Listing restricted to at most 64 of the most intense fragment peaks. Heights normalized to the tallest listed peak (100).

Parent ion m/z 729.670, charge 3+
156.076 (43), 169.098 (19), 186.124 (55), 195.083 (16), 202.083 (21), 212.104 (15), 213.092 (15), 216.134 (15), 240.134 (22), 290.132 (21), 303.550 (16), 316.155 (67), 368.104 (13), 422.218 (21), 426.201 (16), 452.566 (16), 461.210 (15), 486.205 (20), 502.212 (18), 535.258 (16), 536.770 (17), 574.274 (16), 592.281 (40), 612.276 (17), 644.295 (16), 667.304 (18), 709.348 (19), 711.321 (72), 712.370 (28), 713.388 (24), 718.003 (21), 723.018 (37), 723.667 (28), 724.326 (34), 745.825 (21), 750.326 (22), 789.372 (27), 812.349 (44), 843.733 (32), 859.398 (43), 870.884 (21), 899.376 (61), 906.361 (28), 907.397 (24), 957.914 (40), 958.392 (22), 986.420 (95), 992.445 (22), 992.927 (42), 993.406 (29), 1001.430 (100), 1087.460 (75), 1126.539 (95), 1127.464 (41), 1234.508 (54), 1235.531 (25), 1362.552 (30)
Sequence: GKSSSYSKQFTSSTSYNRGD [very likely]
Modifications: none
Calculated monoisotopic mass: 2185.9876 Da
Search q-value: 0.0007
Protein match: Fibrinogen alpha chain (FGA, P02671)
Position in protein: 574-593
Protein's organism: Homo sapiens
Measured neutral mass: 2185.988 Da
Explained peaks: 169.098 -> b2-NH3 | 186.124 -> b2 | 461.210 -> y4 | 592.281 -> b6-H2O | 723.667 -> p-H2O^3 | 789.372 -> y14^2 | 812.349 -> y7 | 870.884 -> y15^2 | 899.376 -> y8 | 957.914 -> y17^2 | 986.420 -> y9 | 992.445 -> y18-H2O^2 | 992.927 -> y18-NH3^2 | 1001.430 -> y18^2 | 1087.460 -> y10 | 1234.508 -> y11

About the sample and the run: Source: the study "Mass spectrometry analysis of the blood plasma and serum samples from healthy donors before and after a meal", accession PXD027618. Species sampled: Homo sapiens. Experimental condition: material: blood serum; clinical group: healthy; extract: endogenous peptides (below 10 kDa ultrafiltrate, C18 desalted). The samples were not digested with a protease. Spectra were acquired on Q Exactive HF.